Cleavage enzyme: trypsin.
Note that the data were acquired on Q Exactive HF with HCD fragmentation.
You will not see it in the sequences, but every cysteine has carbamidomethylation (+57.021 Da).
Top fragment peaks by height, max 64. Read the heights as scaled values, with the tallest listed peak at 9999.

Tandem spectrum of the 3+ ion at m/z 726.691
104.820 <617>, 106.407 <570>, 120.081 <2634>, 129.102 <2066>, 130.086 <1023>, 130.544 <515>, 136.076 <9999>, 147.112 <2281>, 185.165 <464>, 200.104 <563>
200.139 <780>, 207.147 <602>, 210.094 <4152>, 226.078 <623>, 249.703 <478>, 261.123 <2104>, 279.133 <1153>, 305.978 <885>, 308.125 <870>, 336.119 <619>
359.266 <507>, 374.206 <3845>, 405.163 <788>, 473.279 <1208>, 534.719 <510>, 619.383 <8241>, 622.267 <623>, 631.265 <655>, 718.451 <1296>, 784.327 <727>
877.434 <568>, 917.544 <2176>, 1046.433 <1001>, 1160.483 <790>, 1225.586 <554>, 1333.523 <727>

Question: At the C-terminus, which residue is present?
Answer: It is lysine (K).

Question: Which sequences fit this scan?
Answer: N[+0.9840]GYEYRFDNTAQVPYLVK [95%]

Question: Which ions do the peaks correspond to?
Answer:
  147.112 y1
  359.266 y3
  619.383 y5
  718.451 y6
  917.544 y8
  336.119 b3
  784.327 b6
  1046.433 b8
  631.265 b10++
  129.102 y1-H2O
  130.086 y1-NH3
  308.125 a3
  200.104 AQ internal
  261.123 PY internal
  374.206 PYL internal
  473.279 VPYL internal
  120.081 F immonium
  136.076 Y immonium